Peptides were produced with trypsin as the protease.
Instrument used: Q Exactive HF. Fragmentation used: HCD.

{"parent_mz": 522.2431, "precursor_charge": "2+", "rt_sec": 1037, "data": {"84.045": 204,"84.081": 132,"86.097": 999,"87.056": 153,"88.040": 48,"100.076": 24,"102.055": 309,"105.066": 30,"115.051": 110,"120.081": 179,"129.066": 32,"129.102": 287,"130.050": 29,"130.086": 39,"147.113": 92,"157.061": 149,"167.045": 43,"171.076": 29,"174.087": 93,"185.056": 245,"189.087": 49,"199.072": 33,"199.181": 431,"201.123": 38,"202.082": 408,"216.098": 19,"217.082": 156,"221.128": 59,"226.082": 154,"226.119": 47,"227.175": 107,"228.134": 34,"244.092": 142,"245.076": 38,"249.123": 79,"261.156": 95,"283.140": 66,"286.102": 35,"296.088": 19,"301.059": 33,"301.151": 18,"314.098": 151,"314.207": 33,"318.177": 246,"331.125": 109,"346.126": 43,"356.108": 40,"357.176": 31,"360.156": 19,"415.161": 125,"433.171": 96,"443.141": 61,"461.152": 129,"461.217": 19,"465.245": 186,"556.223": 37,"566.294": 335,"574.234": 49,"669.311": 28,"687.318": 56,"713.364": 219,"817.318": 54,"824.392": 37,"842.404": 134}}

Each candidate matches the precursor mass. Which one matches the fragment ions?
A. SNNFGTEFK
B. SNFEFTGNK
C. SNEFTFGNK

SNEFTFGNK, labeled C. Matched b and y fragment ions: 3 for A, 6 for B and 9 for C.

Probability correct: 0.99
Identified fragments:
| m/z | ion |
|---|---|
| 147.113 | y1 |
| 261.156 | y2 |
| 318.177 | y3 |
| 465.245 | y4 |
| 566.294 | y5 |
| 713.364 | y6 |
| 842.404 | y7 |
| 202.082 | b2 |
| 331.125 | b3 |
| 129.102 | y1-H2O |
| 130.086 | y1-NH3 |
| 301.151 | y3-NH3 |
| 824.392 | y7-H2O |
| 185.056 | b2-NH3 |
| 314.098 | b3-NH3 |
| 174.087 | a2 |
| 84.045 | imm E-H2O |
| 84.081 | imm K-NH3 |
| 87.056 | imm N |
| 102.055 | imm E |
| 120.081 | imm F |